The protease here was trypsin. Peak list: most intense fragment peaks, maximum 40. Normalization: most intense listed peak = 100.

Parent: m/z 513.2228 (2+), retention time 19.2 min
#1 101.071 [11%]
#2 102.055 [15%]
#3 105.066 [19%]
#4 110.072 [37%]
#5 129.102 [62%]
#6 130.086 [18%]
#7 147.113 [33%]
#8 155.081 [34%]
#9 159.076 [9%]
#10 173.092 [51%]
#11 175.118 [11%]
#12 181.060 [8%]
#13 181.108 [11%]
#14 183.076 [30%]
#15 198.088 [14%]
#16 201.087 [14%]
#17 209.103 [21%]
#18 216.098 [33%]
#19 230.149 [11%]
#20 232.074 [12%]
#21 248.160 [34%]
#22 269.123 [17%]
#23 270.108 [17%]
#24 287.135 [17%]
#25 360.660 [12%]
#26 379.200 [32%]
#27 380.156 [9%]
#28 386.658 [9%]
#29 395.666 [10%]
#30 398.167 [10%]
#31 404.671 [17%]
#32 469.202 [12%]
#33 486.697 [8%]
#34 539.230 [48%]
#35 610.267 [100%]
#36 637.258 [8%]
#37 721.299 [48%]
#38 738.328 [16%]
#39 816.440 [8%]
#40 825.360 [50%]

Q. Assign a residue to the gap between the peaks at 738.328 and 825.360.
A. The match is serine (S): gap 87.032, residue mass 87.032.

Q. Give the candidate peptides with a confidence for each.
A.
1) EASQAC[+57.0215]MTK (prob. 0.99)

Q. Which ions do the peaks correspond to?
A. 101.071 (imm(Q)); 102.055 (a1); 129.102 (y1-H2O); 130.086 (y1-NH3); 147.113 (y1); 159.076 (AS internal); 173.092 (a2); 183.076 (b2-H2O); 198.088 (SQ-H2O internal); 201.087 (b2); 216.098 (SQ internal); 230.149 (y2-H2O); 232.074 (AC[+57.0215] internal); 248.160 (y2); 269.123 (ASQ-H2O internal); 270.108 (b3-H2O); 287.135 (ASQ internal); 360.660 (y6-H2O++); 379.200 (y3); 398.167 (b4-H2O); 404.671 (y7-NH3++); 469.202 (b5-H2O); 539.230 (y4); 610.267 (y5); 721.299 (y6-NH3); 738.328 (y6); 825.360 (y7)

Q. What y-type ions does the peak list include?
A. y1, y2, y3, y4, y5, y6 and y7.